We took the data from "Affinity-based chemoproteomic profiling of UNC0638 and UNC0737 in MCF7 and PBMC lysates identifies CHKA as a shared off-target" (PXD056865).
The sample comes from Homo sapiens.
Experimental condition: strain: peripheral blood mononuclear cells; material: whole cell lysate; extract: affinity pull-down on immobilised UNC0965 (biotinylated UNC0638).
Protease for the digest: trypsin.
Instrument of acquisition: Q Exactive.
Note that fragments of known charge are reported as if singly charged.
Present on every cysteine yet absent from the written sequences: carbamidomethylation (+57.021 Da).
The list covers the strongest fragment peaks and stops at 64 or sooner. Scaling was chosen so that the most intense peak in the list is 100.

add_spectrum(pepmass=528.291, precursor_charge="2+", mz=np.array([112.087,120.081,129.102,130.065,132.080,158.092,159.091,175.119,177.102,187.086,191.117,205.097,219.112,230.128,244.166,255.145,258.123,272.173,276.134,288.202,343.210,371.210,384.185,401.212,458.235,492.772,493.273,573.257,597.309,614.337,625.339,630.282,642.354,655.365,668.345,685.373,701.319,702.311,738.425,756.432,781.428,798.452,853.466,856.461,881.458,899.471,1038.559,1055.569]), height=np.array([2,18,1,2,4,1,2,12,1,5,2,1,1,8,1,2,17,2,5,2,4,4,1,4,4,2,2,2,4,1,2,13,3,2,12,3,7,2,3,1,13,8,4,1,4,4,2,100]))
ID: AWLAGRPER
Match confidence: 99%
Also possible: none found
PTMs: none
Theoretical neutral mass: 1054.5672 Da
Backbone bonds with an ion: 6 of 8
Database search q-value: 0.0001
Protein match: Platelet glycoprotein Ib beta chain (GP1BB, P13224)
Taxon: Homo sapiens
Neutral mass: 1054.567 Da
Stretches of unproven order: G5-R6, P7-E8
Assignments:
mz,ion
112.087,imm R-NH3
158.092,y1-NH3
159.091,imm W
175.119,y1
230.128,a2
258.123,b2
343.210,a3
371.210,b3
384.185,y3-NH3
401.212,y3
492.772,y8^2
493.273,y8^2 iso1
597.309,y5-NH3
614.337,y5
655.365,b6
668.345,y6-NH3
685.373,y6
781.428,y7-NH3
798.452,y7
853.466,a8
881.458,b8
1055.569,parent